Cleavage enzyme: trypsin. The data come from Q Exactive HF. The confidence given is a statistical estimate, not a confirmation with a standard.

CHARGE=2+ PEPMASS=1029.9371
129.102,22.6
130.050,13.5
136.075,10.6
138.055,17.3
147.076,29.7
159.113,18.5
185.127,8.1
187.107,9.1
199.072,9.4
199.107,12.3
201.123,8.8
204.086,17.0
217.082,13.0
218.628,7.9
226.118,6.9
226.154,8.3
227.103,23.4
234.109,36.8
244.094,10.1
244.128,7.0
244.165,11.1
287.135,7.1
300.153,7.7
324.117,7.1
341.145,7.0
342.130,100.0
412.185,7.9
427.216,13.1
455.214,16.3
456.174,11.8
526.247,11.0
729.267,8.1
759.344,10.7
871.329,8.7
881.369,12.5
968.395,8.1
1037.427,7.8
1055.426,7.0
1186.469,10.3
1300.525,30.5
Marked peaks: 147.076 = y1, 234.109 = y2, 759.344 = y7, 187.107 = b2, 881.369 = b10, 968.395 = b11, 1055.426 = b12, 1186.469 = b13, 1300.525 = b14, 130.050 = y1-NH3, 217.082 = y2-NH3, 287.135 = y3-H2O, 341.145 = b4-H2O, 412.185 = b5-H2O, 1037.427 = b12-H2O, 159.113 = a2, 300.153 = internal DLA, 324.117 = internal PED-H2O, 342.130 = internal PED, 455.214 = internal PEDL, 526.247 = internal PEDLA
Match: SVDGAAAGHDSSMNPEDLASQ (very likely, 90%)
PTMs: none | Precursor mass error: +0.0 ppm | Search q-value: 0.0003 | Measured neutral mass: 2057.860 Da